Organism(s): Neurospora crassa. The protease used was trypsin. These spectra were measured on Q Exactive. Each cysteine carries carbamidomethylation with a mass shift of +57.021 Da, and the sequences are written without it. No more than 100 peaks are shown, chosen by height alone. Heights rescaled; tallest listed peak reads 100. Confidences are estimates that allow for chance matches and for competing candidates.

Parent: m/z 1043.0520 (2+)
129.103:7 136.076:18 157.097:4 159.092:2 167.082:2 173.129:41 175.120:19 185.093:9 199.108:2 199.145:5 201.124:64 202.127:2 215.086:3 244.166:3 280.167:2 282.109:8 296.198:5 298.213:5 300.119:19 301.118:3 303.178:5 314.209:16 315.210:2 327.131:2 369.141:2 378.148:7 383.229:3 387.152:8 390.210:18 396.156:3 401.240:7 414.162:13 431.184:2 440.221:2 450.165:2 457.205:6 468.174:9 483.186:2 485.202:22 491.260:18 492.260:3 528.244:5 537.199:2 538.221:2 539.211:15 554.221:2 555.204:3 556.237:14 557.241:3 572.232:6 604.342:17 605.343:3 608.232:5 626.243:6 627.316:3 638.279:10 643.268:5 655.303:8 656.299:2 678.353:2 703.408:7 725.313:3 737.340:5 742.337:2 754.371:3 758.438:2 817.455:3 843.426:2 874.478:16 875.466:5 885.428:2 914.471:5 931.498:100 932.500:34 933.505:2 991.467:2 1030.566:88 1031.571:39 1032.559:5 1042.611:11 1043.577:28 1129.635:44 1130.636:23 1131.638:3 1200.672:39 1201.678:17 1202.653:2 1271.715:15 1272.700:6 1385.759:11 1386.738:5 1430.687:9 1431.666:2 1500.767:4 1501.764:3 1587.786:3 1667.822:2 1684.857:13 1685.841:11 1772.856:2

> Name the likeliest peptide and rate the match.
SLLSPSDNAAVVGGNVLTSQR (high, 99%)

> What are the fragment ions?
  931.50 y9
  1030.57 y10
  201.12 b2
  1129.64 y11
  173.13 a2
  1200.67 y12
  1031.57 y10 M+1
  932.50 y9 M+1
  1130.64 y11 M+1
  485.20 PSDNA internal
  300.12 PSD internal
  175.12 y1
  390.21 y3
  491.26 y4
  1201.68 y12 M+1
  604.34 y5
  874.48 y8
  314.21 b3
  1271.72 y13
  556.24 PSDNAA internal
  414.16 PSDN internal
  1684.86 y17
  1385.76 y14
  185.09 SP internal
  387.15 SPSD internal
  282.11 PSD-H2O internal
  401.24 b4
  129.10 VG-CO internal
  703.41 y6
  199.15 VV internal
  296.20 b3-H2O
  303.18 y2
  914.47 y9-NH3
  157.10 VG internal
  1500.77 y15
  605.34 y5 M+1
  817.46 y7
  383.23 b4-H2O
  1587.79 y16
  557.24 PSDNAA internal M+1
  1501.76 y15 M+1
  492.26 y4 M+1
  1131.64 y11 M+2
  202.13 b2 M+1
  315.21 b3 M+1
  885.43 b9
  1667.82 y17-NH3
  167.08 SP-H2O internal
  933.51 y9 M+2

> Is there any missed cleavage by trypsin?
Missed cleavages: none.